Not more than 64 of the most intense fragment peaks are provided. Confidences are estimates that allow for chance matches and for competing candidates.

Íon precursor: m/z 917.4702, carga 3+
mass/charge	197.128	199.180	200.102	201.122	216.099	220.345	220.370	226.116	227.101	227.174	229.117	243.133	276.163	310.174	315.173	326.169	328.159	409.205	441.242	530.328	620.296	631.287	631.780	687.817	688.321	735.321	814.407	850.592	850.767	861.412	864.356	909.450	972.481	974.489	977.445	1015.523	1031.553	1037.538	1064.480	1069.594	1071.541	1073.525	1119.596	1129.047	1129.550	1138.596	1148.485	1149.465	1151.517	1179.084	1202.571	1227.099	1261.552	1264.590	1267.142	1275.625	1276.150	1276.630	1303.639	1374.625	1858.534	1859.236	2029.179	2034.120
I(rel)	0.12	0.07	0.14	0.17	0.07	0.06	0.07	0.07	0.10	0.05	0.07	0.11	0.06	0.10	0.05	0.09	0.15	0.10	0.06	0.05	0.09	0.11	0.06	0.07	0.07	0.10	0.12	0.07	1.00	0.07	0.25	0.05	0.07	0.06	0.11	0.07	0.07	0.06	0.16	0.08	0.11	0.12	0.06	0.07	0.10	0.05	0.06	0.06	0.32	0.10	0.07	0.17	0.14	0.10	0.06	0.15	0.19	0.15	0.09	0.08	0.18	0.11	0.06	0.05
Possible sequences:
1) TVPPVDIVFERDMLTQTYDLIER | 0.90
Chemical formula: C123H196N30O39S
Theoretical neutral mass: 2749.3997 Da
Error: -4.0 ppm
Explained intensity: 29%
Cleavages seen: 8 of 22
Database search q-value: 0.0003
Organism: Homo sapiens
Peak annotations: 201.122 (b_2), 530.328 (y_4), 850.767 (y_21^3+), 909.450 (y_7), 1037.538 (y_8), 1071.541 (y_17^2+), 1129.047 (y_18^2+), 1129.550 (y_18^2+ isotope), 1138.596 (y_9), 1227.099 (y_20^2+), 1267.142 (y_21-17^2+), 1275.625 (y_21^2+)

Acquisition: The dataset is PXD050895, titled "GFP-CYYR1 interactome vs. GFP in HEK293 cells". Source organism: Homo sapiens. GFP-Trap pull-down from transfected HEK293 lysates, on-bead trypsin/LysC digestion, C18 StageTip desalting; nanoLC (50 cm C18, 91 min gradient) on Q Exactive HF-X, data-dependent top-20 HCD, label-free quantification. Recorded for this sample: strain: HEK293; material: cell lysate; extract: GFP-Trap affinity pull-down. The digestion used trypsin. Acquired on Q Exactive HF-X with HCD.